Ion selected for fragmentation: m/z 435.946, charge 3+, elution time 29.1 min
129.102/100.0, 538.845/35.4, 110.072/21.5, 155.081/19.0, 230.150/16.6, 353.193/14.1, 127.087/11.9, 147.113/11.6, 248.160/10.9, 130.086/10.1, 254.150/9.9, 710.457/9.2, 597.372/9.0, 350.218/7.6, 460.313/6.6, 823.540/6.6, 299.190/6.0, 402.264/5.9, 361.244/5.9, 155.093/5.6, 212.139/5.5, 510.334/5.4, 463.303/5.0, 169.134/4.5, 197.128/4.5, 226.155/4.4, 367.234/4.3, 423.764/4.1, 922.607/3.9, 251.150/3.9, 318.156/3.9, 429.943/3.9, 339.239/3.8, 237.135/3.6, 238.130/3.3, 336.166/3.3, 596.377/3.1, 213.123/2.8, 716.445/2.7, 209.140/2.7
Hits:
- TKGPVLLHVITK [0.99]
PTMs: none; Elemental formula: C61H108N16O15; Share of listed intensity explained: 90%; Cleavages seen: 11 of 11; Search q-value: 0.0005; Protein match: 1-deoxy-D-xylulose-5-phosphate synthase (dxs, P54523); Residues: 268-279; Residues the ladder does not order: none
Ion assignments:
| m/z | ion |
|---|---|
| 110.072 | immonium H |
| 127.087 | internal GP-CO |
| 129.102 | y1-H2O |
| 130.086 | y1-NH3 |
| 147.113 | y1 |
| 155.081 | internal GP |
| 169.134 | internal PV-CO |
| 197.128 | internal PV |
| 209.140 | internal HV-CO |
| 212.139 | b2-H2O |
| 213.123 | b2-NH3 |
| 230.150 | b2 |
| 237.135 | internal HV |
| 248.160 | y2 |
| 251.150 | internal LH |
| 254.150 | internal GPV |
| 299.190 | y5(2+) |
| 350.218 | internal LHV |
| 361.244 | y3 |
| 367.234 | internal GPVL |
| 402.264 | y11(3+) |
| 423.764 | b8(2+) |
| 429.943 | precursor-H2O(3+) |
| 460.313 | y4 |
| 463.303 | internal VLLH |
| 510.334 | y9(2+) |
| 538.845 | y10(2+) |
| 596.377 | b6 |
| 597.372 | y5 |
| 710.457 | y6 |
| 823.540 | y7 |
| 922.607 | y8 |

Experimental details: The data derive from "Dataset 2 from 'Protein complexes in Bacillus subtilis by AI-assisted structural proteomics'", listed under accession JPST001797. Taxonomy: Bacillus subtilis subsp. subtilis str. 168. Whole-cell crosslinking mass spectrometry maps protein-protein interactions in Bacillus subtilis. Cells were crosslinked in suspension with the cleavable crosslinker DSSO, lysed, and this dataset covers the cell debris (insoluble) proteome, digested, enriched and fractionated by strong cation exchange and peptide size exclusion chromatography. Interactions were used to validate AlphaFold-Multimer structural models. In-cell DSSO crosslinking, lysis, insoluble debris fraction, tryptic digestion, SCX enrichment/fractionation then peptide SEC; LC-MS/MS on Q Exactive HF with Ultimate 3000 UHPLC. Peptides were generated by digestion with trypsin. The instrument was Q Exactive HF.